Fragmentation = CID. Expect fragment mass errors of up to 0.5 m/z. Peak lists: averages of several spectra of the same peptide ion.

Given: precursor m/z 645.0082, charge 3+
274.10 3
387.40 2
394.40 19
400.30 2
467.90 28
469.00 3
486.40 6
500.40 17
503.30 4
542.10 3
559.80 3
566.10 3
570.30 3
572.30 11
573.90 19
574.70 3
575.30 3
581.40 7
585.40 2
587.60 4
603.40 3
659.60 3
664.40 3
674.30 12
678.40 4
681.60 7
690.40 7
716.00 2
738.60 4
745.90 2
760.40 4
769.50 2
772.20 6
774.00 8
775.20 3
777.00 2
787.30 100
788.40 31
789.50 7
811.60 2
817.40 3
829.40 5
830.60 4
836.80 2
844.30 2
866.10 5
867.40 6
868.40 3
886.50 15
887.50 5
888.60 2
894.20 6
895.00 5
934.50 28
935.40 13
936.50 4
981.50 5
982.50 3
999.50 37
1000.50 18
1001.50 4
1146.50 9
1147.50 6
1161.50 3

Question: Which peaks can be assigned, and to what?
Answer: b(3) 274.10, y(7)++ 394.40, y(8)++ 467.90, b(11)++ 500.40, b(6) 572.30, b(12)++ 573.90, y(11)++ 581.40, y(5)-H2O 585.40, y(5) 603.40, y(13)++ 681.60, y(6) 690.40, y(7)-H2O 769.50, y(15)++ 774.00, y(7) 787.30, y(7) iso1 788.40, b(9) 829.40, y(17)++ 866.10, b(10) 886.50, b(10) iso1 887.50, y(8) 934.50, y(8) iso1 935.40, b(11) 999.50, b(11) iso1 1000.50, b(12) 1146.50, b(12) iso1 1147.50, y(11) 1161.50

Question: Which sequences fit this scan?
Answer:
* MAALGQSIGGIFPSDEIVK - 99%

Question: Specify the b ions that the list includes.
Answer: b3, b6, b9, b10, b11 and b12.